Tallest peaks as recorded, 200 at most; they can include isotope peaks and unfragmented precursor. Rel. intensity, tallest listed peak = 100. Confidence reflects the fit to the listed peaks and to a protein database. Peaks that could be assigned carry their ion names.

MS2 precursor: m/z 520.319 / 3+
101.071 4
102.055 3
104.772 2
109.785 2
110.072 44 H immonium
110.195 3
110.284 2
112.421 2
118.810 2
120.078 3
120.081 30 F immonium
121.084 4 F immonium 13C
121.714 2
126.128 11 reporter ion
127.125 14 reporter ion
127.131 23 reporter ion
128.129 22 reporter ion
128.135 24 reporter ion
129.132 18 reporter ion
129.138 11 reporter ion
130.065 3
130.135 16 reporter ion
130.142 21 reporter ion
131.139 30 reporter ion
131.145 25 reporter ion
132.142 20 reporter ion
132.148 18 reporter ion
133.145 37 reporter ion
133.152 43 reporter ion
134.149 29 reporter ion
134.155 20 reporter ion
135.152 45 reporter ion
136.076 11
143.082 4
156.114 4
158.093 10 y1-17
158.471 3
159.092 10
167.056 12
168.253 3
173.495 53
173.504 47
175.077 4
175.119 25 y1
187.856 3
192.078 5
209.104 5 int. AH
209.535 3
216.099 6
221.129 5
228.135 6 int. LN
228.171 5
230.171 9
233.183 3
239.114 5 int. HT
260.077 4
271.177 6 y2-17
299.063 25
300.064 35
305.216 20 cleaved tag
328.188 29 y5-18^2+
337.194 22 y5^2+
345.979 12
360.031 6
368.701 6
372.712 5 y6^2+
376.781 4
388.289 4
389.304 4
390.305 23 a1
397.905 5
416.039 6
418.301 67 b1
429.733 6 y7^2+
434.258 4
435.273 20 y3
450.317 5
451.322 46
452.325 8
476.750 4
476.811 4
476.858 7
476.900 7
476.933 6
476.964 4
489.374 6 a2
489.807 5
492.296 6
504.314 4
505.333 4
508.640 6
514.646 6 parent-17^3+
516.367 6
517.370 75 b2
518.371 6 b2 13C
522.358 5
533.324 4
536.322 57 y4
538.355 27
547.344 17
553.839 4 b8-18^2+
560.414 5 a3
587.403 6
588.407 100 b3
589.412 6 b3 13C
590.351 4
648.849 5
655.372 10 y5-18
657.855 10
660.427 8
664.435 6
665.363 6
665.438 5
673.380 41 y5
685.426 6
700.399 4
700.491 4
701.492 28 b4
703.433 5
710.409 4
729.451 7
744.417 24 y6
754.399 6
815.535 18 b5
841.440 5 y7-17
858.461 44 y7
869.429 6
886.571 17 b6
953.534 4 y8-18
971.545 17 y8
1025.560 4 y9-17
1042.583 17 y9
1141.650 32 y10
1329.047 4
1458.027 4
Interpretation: (tmtpro)-IVALNAHTFLR (confidence 99%)
PTMs: a TMTpro tag on the N-terminus
Elemental formula: C66[13C]7H120N18[15N]2O17
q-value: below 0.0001
Precursor neutral mass: 1557.935 Da
Residues the ladder does not order: F9-L10

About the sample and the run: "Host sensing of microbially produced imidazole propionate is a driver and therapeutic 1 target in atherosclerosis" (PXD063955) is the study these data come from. Origin (species): Mus musculus. Proteins were cut into peptides with trypsin. The instrument in this experiment was Orbitrap Fusion; ions were fragmented by HCD.